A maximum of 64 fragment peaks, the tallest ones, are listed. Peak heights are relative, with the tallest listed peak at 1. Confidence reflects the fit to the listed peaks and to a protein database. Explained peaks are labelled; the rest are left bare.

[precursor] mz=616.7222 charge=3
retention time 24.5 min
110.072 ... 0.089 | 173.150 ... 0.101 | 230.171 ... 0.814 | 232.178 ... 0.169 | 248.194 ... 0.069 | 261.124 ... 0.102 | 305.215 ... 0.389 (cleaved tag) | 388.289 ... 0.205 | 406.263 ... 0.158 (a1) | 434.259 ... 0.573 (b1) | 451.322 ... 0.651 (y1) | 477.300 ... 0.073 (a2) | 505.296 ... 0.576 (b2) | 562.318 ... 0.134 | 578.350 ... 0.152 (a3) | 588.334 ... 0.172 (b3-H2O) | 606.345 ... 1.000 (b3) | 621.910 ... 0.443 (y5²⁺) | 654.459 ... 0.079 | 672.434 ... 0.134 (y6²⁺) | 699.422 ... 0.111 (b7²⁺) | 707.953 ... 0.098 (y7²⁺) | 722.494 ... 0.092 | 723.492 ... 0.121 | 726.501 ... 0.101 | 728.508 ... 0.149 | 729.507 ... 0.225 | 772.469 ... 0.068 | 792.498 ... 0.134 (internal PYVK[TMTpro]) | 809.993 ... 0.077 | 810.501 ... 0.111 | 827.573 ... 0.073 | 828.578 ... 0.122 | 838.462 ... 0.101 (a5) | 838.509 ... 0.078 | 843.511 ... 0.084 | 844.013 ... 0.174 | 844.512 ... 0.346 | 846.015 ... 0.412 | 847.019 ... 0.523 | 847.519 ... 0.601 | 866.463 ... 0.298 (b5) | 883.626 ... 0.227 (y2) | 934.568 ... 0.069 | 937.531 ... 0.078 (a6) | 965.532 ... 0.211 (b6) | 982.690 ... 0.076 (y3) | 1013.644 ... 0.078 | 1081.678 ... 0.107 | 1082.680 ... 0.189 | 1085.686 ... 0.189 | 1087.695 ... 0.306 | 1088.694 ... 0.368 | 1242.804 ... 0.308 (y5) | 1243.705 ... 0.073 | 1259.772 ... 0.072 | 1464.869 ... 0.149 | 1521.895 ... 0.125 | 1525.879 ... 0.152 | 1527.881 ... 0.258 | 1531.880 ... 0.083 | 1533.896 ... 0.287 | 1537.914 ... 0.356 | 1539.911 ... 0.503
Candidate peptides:
1. [TMTpro]-EATPYVK[TMTpro]K[TMTpro]	99%
Mods: a TMTpro tag on the N-terminus, a TMTpro tag on K7 and a TMTpro tag on K8 | Molecular formula: C67[13C]21H145N13[15N]6O22 | Mass error: +5.9 ppm | Share of listed intensity explained: 41% | Backbone bonds with an ion: 6 of 7 | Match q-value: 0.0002 | Protein: Beta-1-syntrophin (Sntb1, Q99L88) | Position in protein: 195-202 | Organism: Mus musculus

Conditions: Organism: Mus musculus. Conditions of this sample: run type: fraction series; material: white adipose tissue; fraction: basic pH reverse phase fraction 34. The digesting enzyme was trypsin. The spectra come from Q Exactive HF, and fragmentation was by HCD.